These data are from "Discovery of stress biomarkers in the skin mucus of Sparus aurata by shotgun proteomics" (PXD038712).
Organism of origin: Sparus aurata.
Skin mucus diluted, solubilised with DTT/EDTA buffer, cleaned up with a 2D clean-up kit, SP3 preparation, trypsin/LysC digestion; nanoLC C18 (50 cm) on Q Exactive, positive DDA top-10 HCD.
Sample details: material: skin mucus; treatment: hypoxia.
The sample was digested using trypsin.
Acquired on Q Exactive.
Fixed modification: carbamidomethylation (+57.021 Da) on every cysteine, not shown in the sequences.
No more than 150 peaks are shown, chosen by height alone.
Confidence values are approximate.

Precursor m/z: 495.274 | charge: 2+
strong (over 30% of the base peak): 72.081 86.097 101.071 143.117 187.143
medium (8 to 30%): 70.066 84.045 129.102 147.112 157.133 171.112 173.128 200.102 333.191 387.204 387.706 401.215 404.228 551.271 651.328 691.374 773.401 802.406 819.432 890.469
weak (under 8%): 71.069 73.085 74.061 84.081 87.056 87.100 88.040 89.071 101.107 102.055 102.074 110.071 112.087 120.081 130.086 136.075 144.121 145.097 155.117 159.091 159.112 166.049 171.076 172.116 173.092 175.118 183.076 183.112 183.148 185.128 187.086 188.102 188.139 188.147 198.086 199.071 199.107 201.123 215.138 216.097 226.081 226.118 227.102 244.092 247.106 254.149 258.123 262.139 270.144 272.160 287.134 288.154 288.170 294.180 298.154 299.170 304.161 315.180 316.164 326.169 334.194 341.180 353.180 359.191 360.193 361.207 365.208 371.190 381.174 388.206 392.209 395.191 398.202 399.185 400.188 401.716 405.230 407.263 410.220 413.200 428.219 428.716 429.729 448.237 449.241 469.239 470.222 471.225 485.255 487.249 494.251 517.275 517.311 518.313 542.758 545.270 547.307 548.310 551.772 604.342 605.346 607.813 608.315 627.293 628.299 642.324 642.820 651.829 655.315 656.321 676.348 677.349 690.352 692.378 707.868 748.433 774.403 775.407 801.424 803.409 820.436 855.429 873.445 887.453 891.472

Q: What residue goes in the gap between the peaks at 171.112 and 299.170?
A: Gap: 128.058 | Match: glutamine (Q) | Residue mass: 128.059

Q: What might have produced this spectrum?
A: VAQSSLAWK
Posterior probability: 0.99

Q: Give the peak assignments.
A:
mz,ion
72.081,imm V
143.117,a2
86.097,imm L/I
101.071,imm Q
171.112,b2
691.374,y6
157.133,int LA-CO
401.215,y7-H2O(2+)
147.112,y1
333.191,y2
404.228,y3
387.204,y3-NH3
84.045,imm Q-NH3
890.469,y8
819.432,y7
129.102,y1-H2O
802.406,y7-NH3
200.102,int AQ
173.128,int SL-CO
84.081,imm K-NH3
692.378,y6 isotope
401.716,y7-H2O(2+) isotope
130.086,y1-NH3
604.342,y5
185.128,int LA
159.091,imm W
891.472,y8 isotope
359.191,int SSLA
216.097,int QS
803.409,y7-NH3 isotope
201.123,int SL
820.436,y7 isotope
334.194,y2 isotope
388.206,y3-NH3 isotope
299.170,b3
517.311,y4
288.154,int SSL
405.230,y3 isotope
73.085,imm V isotope
270.144,int SSL-H2O
801.424,y7-H2O
605.346,y5 isotope
272.160,int SLA
144.121,a2 isotope
198.086,int QS-H2O
258.123,int AW
316.164,y2-NH3
172.116,b2 isotope
287.134,int AQS
183.112,int SL-H2O
315.180,y2-H2O
873.445,y8-NH3
254.149,int SLA-H2O
87.100,imm L/I isotope
410.220,y7(2+)
102.074,imm Q isotope
101.107,imm K
188.102,int QS-CO
518.313,y4 isotope
360.193,int SSLA isotope

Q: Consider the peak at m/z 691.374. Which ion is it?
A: What appears at m/z 691.374 is y6, namely the last 6 residues (SSLAWK), charge 1+.

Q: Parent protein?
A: Si:ch211-215k15.4 (A0A671XS31), residues 153 to 161 (not unique: other genes encoding it, 3).